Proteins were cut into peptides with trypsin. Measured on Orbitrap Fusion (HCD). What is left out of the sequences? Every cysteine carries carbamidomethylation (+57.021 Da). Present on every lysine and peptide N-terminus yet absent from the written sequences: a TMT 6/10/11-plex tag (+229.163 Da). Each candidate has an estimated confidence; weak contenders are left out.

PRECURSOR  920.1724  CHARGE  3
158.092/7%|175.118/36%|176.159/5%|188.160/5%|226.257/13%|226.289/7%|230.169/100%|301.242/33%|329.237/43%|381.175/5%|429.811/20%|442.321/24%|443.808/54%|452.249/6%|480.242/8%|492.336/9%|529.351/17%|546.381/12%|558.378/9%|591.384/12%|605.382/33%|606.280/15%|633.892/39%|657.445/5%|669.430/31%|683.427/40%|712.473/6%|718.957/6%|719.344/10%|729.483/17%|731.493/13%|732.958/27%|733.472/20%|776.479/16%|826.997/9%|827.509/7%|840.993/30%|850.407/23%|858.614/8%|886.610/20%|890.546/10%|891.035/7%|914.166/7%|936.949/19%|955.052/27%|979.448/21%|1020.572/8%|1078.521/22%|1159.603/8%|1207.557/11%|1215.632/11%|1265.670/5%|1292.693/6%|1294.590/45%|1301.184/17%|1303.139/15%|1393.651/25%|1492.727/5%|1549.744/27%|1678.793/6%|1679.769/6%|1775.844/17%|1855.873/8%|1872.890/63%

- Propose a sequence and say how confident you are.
  1) VLSKPPEGVVSEVEMLSSQER: 99%

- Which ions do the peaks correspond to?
  158.092 → y1-NH3
175.118 → y1
230.169 → whole tag
301.242 → a1
329.237 → b1
381.175 → internal-PPEG
442.321 → b2
443.808 → b4²⁺
480.242 → internal-PPEGV
492.336 → b5²⁺
529.351 → b3
558.378 → internal-LSK
605.382 → b7²⁺
606.280 → y5
633.892 → b8²⁺
683.427 → b9²⁺
732.958 → b10²⁺
776.479 → b11²⁺
840.993 → b12²⁺
850.407 → y7
858.614 → a4
886.610 → b4
914.166 → parent-H2O³⁺
936.949 → y17²⁺
955.052 → b14²⁺
979.448 → y8
1020.572 → b15²⁺
1078.521 → y9
1207.557 → y10
1215.632 → y20²⁺
1292.693 → b20²⁺
1294.590 → y11
1393.651 → y12
1492.727 → y13
1549.744 → y14
1678.793 → y15
1775.844 → y16
1855.873 → y17-NH3
1872.890 → y17

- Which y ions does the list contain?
  y1, y5, y7, y8, y9, y10, y11, y12, y13, y14, y15, y16, y17 and y20.

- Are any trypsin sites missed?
  No.

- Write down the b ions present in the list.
  b1, b2, b3, b4, b5, b7, b8, b9, b10, b11, b12, b14, b15 and b20.

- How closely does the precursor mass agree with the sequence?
  Computed m/z 920.1736, giving -1.3 ppm error.